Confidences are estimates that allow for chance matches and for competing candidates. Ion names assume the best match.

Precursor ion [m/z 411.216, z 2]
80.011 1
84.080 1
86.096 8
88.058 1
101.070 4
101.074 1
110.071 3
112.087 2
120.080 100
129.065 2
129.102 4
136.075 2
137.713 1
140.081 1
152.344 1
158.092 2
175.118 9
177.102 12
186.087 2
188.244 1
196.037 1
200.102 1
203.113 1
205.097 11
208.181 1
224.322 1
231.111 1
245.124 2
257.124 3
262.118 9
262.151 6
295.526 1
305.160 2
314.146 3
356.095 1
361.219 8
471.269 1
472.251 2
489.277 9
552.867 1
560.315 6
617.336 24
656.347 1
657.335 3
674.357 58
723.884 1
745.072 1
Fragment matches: y1 +R 175.118, y2 +S 262.151, y3 +V 361.219, y4 +Q 489.277, y5 +A 560.315, y6 +G 617.336, y7 +G 674.357, b2 +FG 205.097, b3 +G 262.118, y1-NH3 158.092, y2-NH3 245.124, y4-H2O 471.269, y4-NH3 472.251, y7-H2O 656.347, y7-NH3 657.335, a2 177.102, GA internal 129.065, GGA internal 186.087, AQ internal 200.102, GAQ internal 257.124, GGAQ internal 314.146, Imm-Q 101.070, Imm-R-NH3 112.087, Imm-F 120.080
Proposed sequence: FGGAQVSR
How sure: 99%
Calculated mass: 820.4192 Da
Precursor neutral mass: 820.417 Da
Termini: one end was not made by the enzyme
Residues the ladder does not order: none

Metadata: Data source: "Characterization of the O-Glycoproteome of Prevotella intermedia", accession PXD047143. The sample was taken from Prevotella intermedia ATCC 25611 = DSM 20706. The proteins had been digested by trypsin. Tandem mass spectra were obtained on Orbitrap Fusion Lumos.